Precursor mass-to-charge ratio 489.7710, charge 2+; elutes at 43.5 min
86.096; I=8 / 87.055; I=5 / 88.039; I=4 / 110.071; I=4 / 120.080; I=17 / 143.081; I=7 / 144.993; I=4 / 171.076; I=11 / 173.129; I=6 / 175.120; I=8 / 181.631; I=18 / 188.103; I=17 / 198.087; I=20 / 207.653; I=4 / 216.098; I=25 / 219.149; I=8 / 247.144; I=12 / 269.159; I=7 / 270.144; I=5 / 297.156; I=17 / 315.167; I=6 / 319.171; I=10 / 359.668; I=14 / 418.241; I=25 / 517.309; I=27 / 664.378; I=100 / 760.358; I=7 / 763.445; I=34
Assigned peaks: {"y1": 175.120, "y3": 319.171, "y4": 418.241, "y5": 517.309, "y6": 664.378, "y7": 763.445, "b2": 216.098, "b3": 315.167, "b2-H2O": 198.087, "b3-H2O": 297.156, "a1": 87.055, "a2": 188.103, "int VF-CO": 219.149, "int VF": 247.144, "immonium F": 120.080}
Best hit: NTVFVVSGR
Assignment confidence: near certain
PTMs: none
Calculated monoisotopic mass: 977.5294 Da
Error: -2.0 ppm
Bonds covered: 6 of 8
Order not shown by the fragments: N1-T2, S7-G8

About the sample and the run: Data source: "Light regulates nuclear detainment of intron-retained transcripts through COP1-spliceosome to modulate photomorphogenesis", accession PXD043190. Organism: Arabidopsis thaliana. Sample details: genotype: DCS3 overexpression (HA tag); treatment: immunoprecipitation bait DCS3 (HA tag). The peptides come from proteins digested with trypsin. Acquired on Orbitrap Fusion with HCD.